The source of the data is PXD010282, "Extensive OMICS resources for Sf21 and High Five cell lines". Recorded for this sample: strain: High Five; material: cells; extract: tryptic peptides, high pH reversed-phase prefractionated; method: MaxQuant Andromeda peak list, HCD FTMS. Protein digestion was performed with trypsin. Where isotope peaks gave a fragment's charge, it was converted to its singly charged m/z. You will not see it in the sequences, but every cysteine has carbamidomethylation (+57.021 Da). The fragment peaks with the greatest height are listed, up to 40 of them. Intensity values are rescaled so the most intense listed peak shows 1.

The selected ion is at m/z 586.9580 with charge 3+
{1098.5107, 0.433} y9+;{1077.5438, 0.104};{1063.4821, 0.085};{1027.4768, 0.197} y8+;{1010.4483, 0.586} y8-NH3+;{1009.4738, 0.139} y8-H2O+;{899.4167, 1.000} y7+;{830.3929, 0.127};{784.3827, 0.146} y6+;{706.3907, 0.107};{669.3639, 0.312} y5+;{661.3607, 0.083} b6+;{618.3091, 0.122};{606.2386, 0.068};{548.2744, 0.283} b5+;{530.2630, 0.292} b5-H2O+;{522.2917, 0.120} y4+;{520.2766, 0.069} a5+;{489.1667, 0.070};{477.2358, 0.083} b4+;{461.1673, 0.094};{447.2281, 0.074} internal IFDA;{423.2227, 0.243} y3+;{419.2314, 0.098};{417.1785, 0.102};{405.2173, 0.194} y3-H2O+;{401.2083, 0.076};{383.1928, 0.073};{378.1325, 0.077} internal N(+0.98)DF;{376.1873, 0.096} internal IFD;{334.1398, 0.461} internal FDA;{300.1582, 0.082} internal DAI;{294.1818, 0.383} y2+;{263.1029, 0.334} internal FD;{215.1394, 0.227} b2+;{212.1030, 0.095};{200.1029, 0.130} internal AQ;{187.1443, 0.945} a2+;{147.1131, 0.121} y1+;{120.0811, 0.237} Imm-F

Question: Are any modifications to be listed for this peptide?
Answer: Yes, record deamidation on N9.

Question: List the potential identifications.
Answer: TIFDAIAQN(+0.98)DFVEFK (prob. 99%)